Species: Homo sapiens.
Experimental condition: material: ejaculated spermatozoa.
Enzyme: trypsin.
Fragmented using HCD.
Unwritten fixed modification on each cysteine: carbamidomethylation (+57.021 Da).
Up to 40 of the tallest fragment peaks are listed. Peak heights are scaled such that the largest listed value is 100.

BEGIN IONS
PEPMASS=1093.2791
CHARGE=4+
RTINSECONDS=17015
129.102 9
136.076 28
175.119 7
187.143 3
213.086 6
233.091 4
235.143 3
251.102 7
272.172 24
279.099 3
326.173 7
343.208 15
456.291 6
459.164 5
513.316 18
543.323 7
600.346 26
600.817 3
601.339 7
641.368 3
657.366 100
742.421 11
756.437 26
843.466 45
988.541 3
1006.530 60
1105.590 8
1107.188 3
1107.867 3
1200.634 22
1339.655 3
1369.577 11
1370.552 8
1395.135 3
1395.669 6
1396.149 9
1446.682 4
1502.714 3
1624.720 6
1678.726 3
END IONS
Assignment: YDMDDNSWTKLPDLPIGLVFHTMVTCGGTVYSVGGSIAPR
Posterior probability: 90%
Other candidates: none
Mods: only the fixed ones; Molecular formula: C194H297N49O60S3; Explained intensity: 73%; Bond coverage: 13 of 39; Measured neutral mass: 4369.087 Da
Interpreted peaks: immonium Y (136.08) | y1 (175.12) | PD internal (213.09) | a2 (251.10) | y2 (272.17) | b2 (279.10) | LPD internal (326.17) | y3 (343.21) | y4 (456.29) | y5 (543.32) | y6 (600.35) | y7 (657.37) | y8 (756.44) | y9 (843.47) | y10 (1006.53) | y11 (1105.59) | b11 (1369.58)